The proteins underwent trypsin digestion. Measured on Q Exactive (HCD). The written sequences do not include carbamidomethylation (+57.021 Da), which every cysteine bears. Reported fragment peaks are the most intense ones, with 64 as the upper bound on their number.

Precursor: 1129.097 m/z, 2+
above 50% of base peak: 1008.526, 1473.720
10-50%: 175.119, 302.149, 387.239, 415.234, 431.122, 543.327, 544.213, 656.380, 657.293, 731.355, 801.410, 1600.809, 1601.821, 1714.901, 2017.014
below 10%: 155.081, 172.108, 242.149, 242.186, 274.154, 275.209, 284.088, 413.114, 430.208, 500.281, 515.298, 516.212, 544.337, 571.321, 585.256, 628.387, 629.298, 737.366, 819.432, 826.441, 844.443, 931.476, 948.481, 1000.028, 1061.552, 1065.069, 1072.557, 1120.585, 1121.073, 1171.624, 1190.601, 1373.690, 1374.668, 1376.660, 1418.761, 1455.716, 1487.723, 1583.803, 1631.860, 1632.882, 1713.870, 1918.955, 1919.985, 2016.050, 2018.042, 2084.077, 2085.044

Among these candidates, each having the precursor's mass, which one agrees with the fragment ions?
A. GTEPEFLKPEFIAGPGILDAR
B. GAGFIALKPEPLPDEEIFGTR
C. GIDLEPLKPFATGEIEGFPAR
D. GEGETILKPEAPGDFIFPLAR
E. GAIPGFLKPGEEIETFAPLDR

E.

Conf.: almost certain, 99%
Interpreted peaks:
- 155.081: PG internal
- 175.119: y1+
- 242.149: b3+
- 242.186: LK internal
- 302.149: PGF internal
- 415.234: IPGF internal
- 500.281: y4+
- 543.327: PGFLK internal
- 571.321: y5+
- 656.380: b7+
- 737.366: y13++
- 801.410: y14++
- 819.432: y7+
- 931.476: y16++
- 948.481: y8+
- 1000.028: y18-NH3++
- 1008.526: y18++
- 1061.552: y9+
- 1065.069: y19++
- 1120.585: precursor-NH3++
- 1190.601: y10+
- 1376.660: y12+
- 1455.716: y13-H2O+
- 1473.720: y13+
- 1583.803: y14-H2O+
- 1601.821: y14+
- 1714.901: y15+
- 1918.955: y17+
- 2016.050: y18+